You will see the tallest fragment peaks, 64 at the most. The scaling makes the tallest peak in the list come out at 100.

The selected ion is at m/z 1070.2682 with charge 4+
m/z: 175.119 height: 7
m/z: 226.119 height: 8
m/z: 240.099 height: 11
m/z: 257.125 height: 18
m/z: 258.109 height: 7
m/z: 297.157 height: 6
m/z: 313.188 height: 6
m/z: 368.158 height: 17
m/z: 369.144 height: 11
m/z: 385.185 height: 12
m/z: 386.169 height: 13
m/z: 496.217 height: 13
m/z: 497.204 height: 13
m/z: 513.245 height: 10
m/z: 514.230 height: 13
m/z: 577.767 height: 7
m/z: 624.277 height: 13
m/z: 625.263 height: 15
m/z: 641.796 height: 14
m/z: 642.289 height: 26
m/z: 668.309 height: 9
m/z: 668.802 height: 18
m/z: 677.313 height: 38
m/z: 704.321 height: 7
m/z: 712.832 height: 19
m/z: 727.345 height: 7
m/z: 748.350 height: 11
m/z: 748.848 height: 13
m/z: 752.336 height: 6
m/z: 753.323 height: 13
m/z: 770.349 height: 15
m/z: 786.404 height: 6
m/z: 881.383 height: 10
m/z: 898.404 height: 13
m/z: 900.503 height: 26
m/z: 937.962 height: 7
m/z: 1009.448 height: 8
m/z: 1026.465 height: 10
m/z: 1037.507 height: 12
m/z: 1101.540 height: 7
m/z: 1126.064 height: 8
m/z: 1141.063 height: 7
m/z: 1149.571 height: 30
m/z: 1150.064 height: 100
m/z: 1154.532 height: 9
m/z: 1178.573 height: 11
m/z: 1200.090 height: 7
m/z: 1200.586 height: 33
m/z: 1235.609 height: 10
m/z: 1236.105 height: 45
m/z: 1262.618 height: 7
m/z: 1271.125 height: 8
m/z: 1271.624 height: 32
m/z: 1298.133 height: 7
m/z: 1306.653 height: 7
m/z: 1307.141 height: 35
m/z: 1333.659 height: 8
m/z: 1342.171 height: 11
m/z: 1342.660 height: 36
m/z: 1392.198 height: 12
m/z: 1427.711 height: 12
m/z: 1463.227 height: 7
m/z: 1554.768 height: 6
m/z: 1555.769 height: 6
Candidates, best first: {"QEQQQQQQQQAAAVAAAATPQAQSSQ[+0.9840]PQSMLDQQRELAR": "more likely than not, 80%", "QEQQQQQQQQAAAVAAAATPQAQ[+0.9840]SSQPQSMLDQQRELAR": "less likely, 5%"}
These differ only in where the modification sits.
Fragment assignments (top candidate): y_20++ = 1150.06, y_22++ = 1236.11, y_25++ = 1342.66, y_24++ = 1307.14, y_21++ = 1200.59, y_23++ = 1271.62, b_5+ = 642.29, y_7+ = 900.50, QQ internal = 257.13, b_3-H2O+ = 368.16, b_5-NH3+ = 625.26, b_6+ = 770.35, b_4-H2O+ = 496.22, b_6-NH3+ = 753.32, b_4+ = 514.23, b_4-NH3+ = 497.20, b_5-H2O+ = 624.28, b_7+ = 898.40, b_3+ = 386.17, y_26++ = 1392.20, y_27++ = 1427.71, QQQ internal = 385.19, y_18++ = 1037.51, b_2-H2O+ = 240.10, b_3-NH3+ = 369.14, b_7-NH3+ = 881.38, b_8+ = 1026.47, QQQQ internal = 513.25, b_9+ = 1154.53, b_8-NH3+ = 1009.45, PQ internal = 226.12, y_25-H2O++ = 1333.66, y_23-H2O++ = 1262.62, y_20-H2O++ = 1141.06, y_24-H2O++ = 1298.13, y_16++ = 937.96, y_28++ = 1463.23, y_1+ = 175.12, b_2+ = 258.11, y_19++ = 1101.54, y_13++ = 786.40, y_13-NH3+ 13C = 1555.77, PQA internal = 297.16, y_13-NH3+ = 1554.77, b_6-H2O+ = 752.34, AAAV internal = 313.19

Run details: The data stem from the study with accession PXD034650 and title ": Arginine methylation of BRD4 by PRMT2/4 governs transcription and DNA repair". In terms of species, the sample is from Homo sapiens. Sample conditions: strain: HEK293T; material: Myc-BRD4 immunoprecipitate gel band; genotype: overexpression of Myc-BRD4. For digestion, trypsin was used. Acquisition: HCD on Orbitrap Fusion Lumos.